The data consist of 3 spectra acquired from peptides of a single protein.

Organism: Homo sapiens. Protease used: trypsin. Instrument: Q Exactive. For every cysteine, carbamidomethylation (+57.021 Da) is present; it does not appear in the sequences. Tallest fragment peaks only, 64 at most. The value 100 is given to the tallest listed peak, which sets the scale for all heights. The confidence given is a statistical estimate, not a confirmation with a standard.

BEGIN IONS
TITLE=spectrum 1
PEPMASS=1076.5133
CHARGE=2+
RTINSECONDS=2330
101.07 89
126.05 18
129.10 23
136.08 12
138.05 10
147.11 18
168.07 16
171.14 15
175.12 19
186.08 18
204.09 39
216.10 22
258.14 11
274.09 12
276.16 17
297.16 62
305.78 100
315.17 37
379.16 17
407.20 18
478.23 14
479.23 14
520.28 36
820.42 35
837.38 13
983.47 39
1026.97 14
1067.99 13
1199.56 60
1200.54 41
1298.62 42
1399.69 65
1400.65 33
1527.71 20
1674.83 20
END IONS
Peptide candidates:
1) VSQYFQTVTDYGKDLMEK | very strong
Assigned peaks:
101.07 → immonium Q
1399.69 → y12+
297.16 → b3-H2O+
1199.56 → y10+
1298.62 → y11+
983.47 → y8+
315.17 → b3+
520.28 → y4+
820.42 → y7+
129.10 → y1-H2O+
216.10 → internal SQ
1674.83 → y14+
1527.71 → y13+
147.11 → y1+
407.20 → y3+
276.16 → y2+
1026.97 → y17++
478.23 → b4+
1067.99 → p-NH3++
837.38 → b7-NH3+
136.08 → immonium Y
258.14 → y2-H2O+

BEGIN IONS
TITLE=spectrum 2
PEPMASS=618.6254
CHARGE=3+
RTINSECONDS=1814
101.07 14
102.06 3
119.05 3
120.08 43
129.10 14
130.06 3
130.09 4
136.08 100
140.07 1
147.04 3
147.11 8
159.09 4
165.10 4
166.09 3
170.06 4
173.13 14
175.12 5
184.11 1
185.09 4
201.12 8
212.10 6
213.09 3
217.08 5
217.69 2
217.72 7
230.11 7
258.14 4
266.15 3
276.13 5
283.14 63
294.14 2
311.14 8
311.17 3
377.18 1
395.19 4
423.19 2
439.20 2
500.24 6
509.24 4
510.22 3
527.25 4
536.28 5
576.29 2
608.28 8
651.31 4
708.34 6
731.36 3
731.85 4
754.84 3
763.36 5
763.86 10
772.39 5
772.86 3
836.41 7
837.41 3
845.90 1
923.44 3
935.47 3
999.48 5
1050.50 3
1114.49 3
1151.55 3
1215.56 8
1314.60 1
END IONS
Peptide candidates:
1) YFQTVTDYGKDLM[Oxidation]EK | very strong
Assigned peaks:
136.08 → immonium Y
283.14 → a2+
120.08 → immonium F
173.13 → internal TV-CO
129.10 → y1-H2O+
101.07 → immonium Q
763.86 → y13-NH3++
147.11 → y1+
311.14 → b2+
1215.56 → y10+
608.28 → y10++
201.12 → internal TV
836.41 → y7+
230.11 → internal QT
212.10 → y3++
708.34 → y12++
500.24 → y8++
999.48 → y8+
217.08 → internal TD
536.28 → y4+
763.36 → y13-H2O++
651.31 → y5+
130.09 → y1-NH3+
258.14 → y2-H2O+
102.06 → immonium E
1114.49 → y9+
837.41 → y14-NH3++
423.19 → y3+
439.20 → b3+
576.29 → y10-CH4SO++
845.90 → y14++
377.18 → internal FQT

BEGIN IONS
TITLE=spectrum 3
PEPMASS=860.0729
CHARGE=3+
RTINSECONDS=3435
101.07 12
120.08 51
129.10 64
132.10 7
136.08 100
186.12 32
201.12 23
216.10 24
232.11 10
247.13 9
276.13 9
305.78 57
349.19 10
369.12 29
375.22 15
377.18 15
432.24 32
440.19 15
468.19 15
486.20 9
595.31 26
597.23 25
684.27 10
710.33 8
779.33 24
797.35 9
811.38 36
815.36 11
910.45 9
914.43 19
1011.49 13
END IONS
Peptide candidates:
1) EPCVESLVSQYFQTVTDYGKDL | very strong
Assigned peaks:
136.08 → immonium Y
120.08 → immonium F
811.38 → y7+
432.24 → y4+
186.12 → internal GK
369.12 → b3-H2O+
595.31 → y5+
597.23 → b5-H2O+
216.10 → internal SQ
201.12 → internal SL
914.43 → b8+
468.19 → b4-H2O+
377.18 → internal FQT
375.22 → y3+
1011.49 → y9+
101.07 → immonium Q
815.36 → b7+
349.19 → internal YGK
684.27 → b6-H2O+
486.20 → b4+
247.13 → y2+
797.35 → b7-H2O+
910.45 → y8+
276.13 → internal FQ
710.33 → y6+
132.10 → y1+

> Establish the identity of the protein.
Apolipoprotein A-II (APOA2, P02652).

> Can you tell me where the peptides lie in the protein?
EPCVESLVSQYFQTVTDYGKDL (27-48), VSQYFQTVTDYGKDLMEK (34-51), YFQTVTDYGKDLMEK (37-51).

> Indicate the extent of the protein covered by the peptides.
The protein has 100 residues and they cover 25 of them (25%).